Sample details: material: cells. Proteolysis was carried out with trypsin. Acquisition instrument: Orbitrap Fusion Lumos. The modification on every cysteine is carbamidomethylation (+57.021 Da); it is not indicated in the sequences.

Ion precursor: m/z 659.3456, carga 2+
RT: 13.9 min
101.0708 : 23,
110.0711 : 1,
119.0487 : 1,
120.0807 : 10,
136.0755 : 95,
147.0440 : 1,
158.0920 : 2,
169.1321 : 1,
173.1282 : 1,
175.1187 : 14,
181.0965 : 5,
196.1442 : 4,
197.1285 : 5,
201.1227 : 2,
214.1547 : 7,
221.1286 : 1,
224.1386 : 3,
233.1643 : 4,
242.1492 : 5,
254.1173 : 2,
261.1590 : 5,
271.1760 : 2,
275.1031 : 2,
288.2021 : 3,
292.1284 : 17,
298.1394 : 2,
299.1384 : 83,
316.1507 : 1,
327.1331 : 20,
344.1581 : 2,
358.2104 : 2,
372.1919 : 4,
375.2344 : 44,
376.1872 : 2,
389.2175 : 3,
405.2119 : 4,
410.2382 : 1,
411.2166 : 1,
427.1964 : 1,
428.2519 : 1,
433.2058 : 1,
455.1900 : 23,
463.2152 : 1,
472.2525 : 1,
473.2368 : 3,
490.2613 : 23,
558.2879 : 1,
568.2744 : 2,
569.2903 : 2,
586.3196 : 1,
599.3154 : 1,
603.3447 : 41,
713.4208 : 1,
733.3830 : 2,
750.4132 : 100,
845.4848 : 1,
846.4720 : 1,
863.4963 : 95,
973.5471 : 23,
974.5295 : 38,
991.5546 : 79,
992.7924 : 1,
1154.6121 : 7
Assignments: 175.1187 y1 +R, 288.2021 y2 +L, 375.2344 y3 +S, 490.2613 y4 +D, 603.3447 y5 +L, 750.4132 y6 +F, 863.4963 y7 +L, 991.5546 y8 +Q, 1154.6121 y9 +Y, 327.1331 b2 +YY, 455.1900 b3 +Q, 568.2744 b4 +L, 158.0920 y1-NH3, 271.1760 y2-NH3, 358.2104 y3-NH3, 472.2525 y4-H2O, 473.2368 y4-NH3, 586.3196 y5-NH3, 733.3830 y6-NH3, 845.4848 y7-H2O, 846.4720 y7-NH3, 973.5471 y8-H2O, 974.5295 y8-NH3, 299.1384 a2, 427.1964 a3, 173.1282 int SL-CO, 201.1227 int SL, 214.1547 int QL-CO, 233.1643 int LF-CO, 242.1492 int QL, 261.1590 int LF, 292.1284 int YQ, 298.1394 int LDS-H2O, 316.1507 int LDS, 376.1872 int FLD, 389.2175 int QLF, 405.2119 int YQL, 463.2152 int FLDS, 101.0708 immonium Q, 120.0807 immonium F, 136.0755 immonium Y
Best match: YYQLFLDSLR
Confidence: almost certain
Monoisotopic mass: 1316.6765 Da
Mass error: +0.1 ppm
Share of listed intensity explained: 95%
Cleavages seen: 9 of 9
Precursor neutral mass: 1316.677 Da
Order taken from the database: none